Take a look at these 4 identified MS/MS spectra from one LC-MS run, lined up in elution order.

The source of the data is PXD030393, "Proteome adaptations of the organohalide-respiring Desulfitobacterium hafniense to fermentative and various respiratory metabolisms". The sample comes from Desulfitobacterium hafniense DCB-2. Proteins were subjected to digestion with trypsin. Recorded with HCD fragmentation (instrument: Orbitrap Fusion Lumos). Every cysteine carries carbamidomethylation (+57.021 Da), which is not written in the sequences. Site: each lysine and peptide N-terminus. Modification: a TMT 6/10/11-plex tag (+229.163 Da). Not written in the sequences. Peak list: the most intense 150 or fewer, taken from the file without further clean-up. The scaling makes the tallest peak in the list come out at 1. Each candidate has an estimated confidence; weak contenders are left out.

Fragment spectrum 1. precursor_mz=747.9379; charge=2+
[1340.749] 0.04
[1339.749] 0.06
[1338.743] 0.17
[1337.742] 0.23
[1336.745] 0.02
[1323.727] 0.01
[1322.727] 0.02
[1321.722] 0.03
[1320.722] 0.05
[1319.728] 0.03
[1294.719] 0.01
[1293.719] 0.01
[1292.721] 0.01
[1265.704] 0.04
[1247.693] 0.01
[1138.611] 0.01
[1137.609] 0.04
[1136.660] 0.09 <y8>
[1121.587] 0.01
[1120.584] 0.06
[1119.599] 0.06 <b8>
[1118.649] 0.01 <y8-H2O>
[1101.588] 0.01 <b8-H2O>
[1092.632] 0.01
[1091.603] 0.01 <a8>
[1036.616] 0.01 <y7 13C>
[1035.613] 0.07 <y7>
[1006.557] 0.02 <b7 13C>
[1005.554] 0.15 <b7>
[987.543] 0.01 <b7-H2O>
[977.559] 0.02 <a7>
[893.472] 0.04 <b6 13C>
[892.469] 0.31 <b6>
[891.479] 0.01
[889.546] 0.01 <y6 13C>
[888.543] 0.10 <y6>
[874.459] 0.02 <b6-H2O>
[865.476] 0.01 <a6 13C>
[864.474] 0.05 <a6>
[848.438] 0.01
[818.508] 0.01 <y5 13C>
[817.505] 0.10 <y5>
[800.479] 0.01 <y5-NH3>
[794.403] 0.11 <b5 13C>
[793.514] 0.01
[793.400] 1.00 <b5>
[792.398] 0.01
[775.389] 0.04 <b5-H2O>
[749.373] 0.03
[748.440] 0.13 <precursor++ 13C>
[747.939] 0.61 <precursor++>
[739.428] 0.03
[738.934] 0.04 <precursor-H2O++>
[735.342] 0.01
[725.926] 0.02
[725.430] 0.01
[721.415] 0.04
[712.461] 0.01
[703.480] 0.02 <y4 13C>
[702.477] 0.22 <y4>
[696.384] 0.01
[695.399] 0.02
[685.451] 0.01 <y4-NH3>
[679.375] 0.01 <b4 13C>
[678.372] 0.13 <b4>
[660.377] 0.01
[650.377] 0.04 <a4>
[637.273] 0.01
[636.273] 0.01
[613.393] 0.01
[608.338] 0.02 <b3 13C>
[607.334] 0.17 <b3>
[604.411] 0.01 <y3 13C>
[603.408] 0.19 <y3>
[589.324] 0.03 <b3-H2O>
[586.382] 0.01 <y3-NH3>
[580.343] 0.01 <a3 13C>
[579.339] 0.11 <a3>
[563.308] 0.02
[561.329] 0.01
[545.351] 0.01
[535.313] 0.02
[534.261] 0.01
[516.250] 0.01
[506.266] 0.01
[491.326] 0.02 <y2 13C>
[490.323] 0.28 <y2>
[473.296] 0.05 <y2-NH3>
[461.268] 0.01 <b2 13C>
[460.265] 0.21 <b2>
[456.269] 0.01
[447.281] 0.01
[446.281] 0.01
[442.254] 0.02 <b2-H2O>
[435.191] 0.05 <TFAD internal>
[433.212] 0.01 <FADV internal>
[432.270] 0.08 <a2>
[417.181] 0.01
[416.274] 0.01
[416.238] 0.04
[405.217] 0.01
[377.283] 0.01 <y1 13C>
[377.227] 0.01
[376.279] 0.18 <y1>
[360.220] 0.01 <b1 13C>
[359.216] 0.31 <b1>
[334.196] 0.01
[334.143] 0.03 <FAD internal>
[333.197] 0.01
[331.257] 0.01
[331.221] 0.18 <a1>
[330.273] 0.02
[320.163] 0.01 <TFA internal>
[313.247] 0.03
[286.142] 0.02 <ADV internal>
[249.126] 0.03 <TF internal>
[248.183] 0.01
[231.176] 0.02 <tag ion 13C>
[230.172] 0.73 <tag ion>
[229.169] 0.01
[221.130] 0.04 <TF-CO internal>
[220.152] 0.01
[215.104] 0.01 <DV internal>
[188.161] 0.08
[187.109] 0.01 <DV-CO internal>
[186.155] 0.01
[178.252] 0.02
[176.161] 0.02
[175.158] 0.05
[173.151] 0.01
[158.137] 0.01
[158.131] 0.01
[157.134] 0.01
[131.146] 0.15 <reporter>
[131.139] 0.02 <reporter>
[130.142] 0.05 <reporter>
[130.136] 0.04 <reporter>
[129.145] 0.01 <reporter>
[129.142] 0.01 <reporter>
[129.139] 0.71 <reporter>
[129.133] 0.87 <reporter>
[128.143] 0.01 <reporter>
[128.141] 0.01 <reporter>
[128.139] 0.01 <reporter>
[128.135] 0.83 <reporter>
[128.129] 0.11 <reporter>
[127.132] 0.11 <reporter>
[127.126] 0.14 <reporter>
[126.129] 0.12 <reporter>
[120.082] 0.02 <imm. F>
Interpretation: ETFADVINK (firm)
Explained intensity: 85%; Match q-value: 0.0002; Taxon: Desulfitobacterium hafniense

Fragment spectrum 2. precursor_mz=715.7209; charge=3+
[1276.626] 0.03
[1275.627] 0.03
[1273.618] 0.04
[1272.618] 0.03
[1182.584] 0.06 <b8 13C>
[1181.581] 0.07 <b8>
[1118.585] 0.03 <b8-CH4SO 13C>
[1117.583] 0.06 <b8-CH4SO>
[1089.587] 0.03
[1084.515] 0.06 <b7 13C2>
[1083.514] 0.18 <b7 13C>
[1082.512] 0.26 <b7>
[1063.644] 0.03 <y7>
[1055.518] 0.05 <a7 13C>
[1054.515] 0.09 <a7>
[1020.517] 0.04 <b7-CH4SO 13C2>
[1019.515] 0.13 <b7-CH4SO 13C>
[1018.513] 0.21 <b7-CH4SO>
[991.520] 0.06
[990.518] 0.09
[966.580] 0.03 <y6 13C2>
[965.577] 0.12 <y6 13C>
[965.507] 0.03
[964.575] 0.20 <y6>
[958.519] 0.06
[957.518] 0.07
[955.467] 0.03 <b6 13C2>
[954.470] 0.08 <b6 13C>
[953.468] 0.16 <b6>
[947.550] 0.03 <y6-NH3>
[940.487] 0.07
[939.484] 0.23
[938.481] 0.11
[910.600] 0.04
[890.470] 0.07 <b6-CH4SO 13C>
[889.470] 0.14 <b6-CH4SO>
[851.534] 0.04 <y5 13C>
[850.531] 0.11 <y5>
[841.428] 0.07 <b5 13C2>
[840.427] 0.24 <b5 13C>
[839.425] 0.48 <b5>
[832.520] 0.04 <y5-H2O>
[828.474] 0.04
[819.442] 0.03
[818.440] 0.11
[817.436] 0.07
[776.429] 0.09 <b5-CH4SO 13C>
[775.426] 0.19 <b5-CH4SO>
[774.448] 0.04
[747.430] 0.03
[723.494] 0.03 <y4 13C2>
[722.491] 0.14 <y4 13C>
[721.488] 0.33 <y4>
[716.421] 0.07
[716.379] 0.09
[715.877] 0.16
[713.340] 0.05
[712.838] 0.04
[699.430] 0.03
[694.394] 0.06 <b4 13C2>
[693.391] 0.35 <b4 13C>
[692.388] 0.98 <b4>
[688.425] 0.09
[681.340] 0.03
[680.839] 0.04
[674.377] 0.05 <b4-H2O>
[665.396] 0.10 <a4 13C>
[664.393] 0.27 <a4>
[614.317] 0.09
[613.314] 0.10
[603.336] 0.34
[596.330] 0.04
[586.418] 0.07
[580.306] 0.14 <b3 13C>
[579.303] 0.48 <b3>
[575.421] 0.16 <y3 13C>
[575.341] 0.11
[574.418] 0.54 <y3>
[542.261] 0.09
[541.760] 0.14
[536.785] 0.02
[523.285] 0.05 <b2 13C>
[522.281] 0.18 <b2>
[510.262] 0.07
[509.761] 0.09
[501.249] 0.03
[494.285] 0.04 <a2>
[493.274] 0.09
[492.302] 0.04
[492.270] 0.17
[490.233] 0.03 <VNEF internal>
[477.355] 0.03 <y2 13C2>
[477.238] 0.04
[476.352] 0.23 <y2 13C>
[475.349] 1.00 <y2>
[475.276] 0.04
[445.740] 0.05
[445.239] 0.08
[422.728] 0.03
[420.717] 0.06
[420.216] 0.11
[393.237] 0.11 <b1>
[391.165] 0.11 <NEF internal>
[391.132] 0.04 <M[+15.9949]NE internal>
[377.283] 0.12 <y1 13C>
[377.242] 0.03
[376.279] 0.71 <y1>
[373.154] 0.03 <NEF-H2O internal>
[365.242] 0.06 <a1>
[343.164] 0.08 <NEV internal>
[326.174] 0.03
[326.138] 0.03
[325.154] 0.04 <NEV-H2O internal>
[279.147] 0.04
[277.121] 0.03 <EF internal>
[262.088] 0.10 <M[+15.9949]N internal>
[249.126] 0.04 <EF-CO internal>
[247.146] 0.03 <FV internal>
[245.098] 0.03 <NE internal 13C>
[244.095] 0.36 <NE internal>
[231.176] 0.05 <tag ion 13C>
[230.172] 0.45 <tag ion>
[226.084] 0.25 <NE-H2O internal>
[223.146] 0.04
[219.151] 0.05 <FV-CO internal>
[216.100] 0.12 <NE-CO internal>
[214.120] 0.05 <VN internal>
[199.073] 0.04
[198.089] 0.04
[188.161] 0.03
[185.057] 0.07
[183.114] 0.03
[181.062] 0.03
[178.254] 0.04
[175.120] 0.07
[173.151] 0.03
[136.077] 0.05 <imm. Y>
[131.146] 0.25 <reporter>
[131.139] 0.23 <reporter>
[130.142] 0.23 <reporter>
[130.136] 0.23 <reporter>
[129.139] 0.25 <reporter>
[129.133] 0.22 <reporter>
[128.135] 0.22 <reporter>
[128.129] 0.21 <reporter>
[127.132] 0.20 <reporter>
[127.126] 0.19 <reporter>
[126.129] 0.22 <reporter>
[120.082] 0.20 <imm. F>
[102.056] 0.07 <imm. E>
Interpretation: YEGLM[+15.9949]NEVNEFVVK (firm)
Explained intensity: 77%; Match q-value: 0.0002; Taxon: Desulfitobacterium hafniense

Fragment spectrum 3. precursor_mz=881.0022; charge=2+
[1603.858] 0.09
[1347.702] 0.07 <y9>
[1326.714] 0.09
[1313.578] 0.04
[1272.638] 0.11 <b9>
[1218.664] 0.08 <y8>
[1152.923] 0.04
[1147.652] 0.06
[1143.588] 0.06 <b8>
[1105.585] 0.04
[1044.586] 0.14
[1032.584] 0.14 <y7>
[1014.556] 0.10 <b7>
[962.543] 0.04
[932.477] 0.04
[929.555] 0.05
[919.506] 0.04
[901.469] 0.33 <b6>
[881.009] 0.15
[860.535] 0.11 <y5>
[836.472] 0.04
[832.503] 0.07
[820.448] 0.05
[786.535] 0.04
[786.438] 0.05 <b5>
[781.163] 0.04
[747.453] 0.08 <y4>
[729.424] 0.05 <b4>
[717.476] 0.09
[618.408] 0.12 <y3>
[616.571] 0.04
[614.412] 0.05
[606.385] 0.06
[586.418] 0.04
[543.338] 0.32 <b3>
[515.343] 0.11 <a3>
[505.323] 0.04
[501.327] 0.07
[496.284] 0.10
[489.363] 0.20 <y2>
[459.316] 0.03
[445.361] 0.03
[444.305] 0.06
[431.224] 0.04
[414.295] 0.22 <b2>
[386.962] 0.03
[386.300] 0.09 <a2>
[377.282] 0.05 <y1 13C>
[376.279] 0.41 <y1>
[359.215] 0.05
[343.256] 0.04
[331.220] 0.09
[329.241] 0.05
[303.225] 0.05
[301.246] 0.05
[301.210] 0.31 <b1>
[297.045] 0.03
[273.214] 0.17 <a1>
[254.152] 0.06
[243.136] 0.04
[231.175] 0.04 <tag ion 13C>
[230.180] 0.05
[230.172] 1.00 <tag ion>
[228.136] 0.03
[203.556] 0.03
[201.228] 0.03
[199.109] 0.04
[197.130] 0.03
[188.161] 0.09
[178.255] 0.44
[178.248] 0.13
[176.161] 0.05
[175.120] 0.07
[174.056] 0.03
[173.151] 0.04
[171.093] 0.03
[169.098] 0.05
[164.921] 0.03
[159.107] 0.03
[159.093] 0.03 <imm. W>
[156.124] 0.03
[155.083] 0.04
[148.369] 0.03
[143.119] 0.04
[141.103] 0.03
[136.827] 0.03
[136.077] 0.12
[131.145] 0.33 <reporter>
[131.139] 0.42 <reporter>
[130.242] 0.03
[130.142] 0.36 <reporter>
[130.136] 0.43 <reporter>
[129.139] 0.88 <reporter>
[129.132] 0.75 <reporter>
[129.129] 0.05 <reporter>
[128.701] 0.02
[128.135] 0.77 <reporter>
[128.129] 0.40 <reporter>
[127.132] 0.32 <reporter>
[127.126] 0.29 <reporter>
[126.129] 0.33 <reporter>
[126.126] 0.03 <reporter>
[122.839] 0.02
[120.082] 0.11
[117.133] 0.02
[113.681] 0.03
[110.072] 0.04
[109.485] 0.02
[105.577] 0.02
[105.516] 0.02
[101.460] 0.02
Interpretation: ALEWGDLEELK (firm)
Explained intensity: 70%; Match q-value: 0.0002; Taxon: Desulfitobacterium hafniense

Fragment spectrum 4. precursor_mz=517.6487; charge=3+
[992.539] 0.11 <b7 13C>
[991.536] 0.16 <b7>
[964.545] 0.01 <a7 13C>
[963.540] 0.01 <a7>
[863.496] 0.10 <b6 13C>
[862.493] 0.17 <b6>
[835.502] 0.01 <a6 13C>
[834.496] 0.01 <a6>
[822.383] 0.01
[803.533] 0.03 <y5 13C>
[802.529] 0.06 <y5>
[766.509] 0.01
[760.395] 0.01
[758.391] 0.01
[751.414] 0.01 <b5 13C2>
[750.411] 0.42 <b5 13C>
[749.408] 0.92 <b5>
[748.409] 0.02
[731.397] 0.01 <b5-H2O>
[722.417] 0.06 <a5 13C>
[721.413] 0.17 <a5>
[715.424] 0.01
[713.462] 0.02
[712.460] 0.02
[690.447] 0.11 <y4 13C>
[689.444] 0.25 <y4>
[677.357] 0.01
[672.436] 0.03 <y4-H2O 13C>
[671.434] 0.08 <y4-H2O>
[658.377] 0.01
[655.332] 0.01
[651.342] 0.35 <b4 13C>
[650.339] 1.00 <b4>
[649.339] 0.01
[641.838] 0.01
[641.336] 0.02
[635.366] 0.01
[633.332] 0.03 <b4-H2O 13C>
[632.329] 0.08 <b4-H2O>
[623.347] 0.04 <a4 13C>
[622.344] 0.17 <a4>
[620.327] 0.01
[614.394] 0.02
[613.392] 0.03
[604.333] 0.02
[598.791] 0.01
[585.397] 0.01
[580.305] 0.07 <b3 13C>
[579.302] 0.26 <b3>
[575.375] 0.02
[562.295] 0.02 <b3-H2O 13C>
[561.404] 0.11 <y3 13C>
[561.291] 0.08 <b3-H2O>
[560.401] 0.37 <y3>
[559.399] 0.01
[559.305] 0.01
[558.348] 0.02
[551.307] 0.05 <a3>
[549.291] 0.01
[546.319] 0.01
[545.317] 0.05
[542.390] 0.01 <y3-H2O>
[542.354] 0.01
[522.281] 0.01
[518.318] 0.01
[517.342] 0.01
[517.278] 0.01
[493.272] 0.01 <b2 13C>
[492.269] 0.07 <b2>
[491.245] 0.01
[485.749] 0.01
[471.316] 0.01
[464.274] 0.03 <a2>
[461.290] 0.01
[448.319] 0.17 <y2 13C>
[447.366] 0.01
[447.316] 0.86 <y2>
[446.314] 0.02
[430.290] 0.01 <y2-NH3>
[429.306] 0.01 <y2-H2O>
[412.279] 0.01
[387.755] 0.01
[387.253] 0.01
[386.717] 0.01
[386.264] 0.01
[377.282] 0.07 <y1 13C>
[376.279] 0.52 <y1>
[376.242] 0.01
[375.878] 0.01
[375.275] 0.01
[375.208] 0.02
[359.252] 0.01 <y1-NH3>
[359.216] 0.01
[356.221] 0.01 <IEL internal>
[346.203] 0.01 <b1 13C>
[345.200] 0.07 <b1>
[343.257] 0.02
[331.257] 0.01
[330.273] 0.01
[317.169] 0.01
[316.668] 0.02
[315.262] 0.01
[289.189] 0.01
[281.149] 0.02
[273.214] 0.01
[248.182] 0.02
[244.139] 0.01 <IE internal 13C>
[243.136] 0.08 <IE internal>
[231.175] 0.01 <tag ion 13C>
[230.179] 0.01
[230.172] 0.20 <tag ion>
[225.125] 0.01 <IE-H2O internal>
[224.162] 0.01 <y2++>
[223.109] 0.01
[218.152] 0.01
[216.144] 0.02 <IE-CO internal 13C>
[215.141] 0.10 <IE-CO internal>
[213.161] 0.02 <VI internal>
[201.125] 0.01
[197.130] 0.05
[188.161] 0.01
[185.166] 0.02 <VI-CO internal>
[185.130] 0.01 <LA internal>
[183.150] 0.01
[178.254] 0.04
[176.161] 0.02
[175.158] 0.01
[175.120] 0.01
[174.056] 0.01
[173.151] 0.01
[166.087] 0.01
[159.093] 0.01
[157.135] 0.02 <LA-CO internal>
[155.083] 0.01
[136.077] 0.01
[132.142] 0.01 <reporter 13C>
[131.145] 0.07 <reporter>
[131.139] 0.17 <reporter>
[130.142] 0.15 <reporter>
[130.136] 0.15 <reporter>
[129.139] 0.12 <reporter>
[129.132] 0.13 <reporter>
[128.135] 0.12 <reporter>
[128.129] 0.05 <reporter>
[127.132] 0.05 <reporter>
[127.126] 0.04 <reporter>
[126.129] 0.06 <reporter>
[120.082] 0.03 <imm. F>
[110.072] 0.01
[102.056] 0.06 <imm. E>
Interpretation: DFSAVIELAK (firm)
Explained intensity: 90%; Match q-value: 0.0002; Taxon: Desulfitobacterium hafniense